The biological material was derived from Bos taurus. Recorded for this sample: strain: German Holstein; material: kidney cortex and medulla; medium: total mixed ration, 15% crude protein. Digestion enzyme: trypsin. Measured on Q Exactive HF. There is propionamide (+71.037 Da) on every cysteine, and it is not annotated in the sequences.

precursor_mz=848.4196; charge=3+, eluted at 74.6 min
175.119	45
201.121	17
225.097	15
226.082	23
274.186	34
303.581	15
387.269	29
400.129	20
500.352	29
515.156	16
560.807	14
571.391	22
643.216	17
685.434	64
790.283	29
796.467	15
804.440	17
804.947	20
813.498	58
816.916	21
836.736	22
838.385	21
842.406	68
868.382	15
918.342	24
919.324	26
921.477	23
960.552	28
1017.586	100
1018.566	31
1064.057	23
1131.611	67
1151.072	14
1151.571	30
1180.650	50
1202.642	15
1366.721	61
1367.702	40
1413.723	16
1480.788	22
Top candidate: QNCDQFEKLGEYGFQNALIVR 0.99
Elemental formula: C112H171N31O35S | Precursor error: +3.7 ppm | Share of listed intensity explained: 72% | Cleavages seen: 14 of 20 | Source protein: Albumin (ALB, P02769) | Organism: Bos taurus | Residues the ladder does not order: Q1-N2, D4-E7, K8-L9, G10-E11
Interpreted peaks:
175.119	45 (y1)
201.121	17 (unassigned)
225.097	15 (b2-H2O)
226.082	23 (b2-NH3)
274.186	34 (y2)
303.581	15 (unassigned)
387.269	29 (y3)
400.129	20 (b3-NH3)
500.352	29 (y4)
515.156	16 (b4-NH3)
560.807	14 (unassigned)
571.391	22 (y5)
643.216	17 (b5-NH3)
685.434	64 (y6)
790.283	29 (b6-NH3)
796.467	15 (y7-NH3)
804.440	17 (y14^2)
804.947	20 (y14^2 iso1)
813.498	58 (y7)
816.916	21 (unassigned)
836.736	22 (unassigned)
838.385	21 (unassigned)
842.406	68 (precursor-H2O^3)
868.382	15 (unassigned)
918.342	24 (b7-H2O)
919.324	26 (b7-NH3)
921.477	23 (unassigned)
960.552	28 (y8)
1017.586	100 (y9)
1018.566	31 (unassigned)
1064.057	23 (y18^2)
1131.611	67 (unassigned)
1151.072	14 (y19^2)
1151.571	30 (y19^2 iso1)
1180.650	50 (y10)
1202.642	15 (unassigned)
1366.721	61 (y12)
1367.702	40 (unassigned)
1413.723	16 (unassigned)
1480.788	22 (unassigned)